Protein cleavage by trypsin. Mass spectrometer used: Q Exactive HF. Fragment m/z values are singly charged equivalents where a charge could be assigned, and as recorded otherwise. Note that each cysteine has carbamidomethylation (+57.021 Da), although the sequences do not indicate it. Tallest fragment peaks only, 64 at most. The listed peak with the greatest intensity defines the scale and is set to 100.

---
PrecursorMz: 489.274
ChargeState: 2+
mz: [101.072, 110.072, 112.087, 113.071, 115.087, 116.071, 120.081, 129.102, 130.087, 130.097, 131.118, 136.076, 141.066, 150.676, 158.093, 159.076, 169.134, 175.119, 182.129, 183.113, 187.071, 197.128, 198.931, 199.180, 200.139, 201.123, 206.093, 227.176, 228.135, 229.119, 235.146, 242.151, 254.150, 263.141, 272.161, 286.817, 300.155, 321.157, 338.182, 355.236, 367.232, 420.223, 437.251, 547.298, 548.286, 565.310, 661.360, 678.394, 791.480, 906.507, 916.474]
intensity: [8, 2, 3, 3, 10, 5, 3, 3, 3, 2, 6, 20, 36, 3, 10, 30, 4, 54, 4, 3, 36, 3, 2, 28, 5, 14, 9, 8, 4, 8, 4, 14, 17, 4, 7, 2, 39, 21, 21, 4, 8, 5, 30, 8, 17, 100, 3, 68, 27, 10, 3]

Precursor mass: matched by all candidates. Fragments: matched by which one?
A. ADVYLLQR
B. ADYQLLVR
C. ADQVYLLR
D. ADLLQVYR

The answer is D.

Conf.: 0.99
Interpreted peaks:
m/z 175.12: y1
m/z 338.18: y2
m/z 437.25: y3
m/z 565.31: y4
m/z 678.39: y5
m/z 791.48: y6
m/z 906.51: y7
m/z 187.07: b2
m/z 300.16: b3
m/z 158.09: y1-NH3
m/z 321.16: y2-NH3
m/z 420.22: y3-NH3
m/z 547.30: y4-H2O
m/z 548.29: y4-NH3
m/z 159.08: a2
m/z 272.16: a3
m/z 199.18: internal LL-CO
m/z 200.14: internal QV-CO
m/z 201.12: internal DL-CO
m/z 227.18: internal LL
m/z 228.14: internal QV
m/z 229.12: internal DL
m/z 235.15: internal VY-CO
m/z 242.15: internal LQ
m/z 263.14: internal VY
m/z 355.24: internal LLQ
m/z 101.07: imm. Q
m/z 112.09: imm. R-NH3
m/z 136.08: imm. Y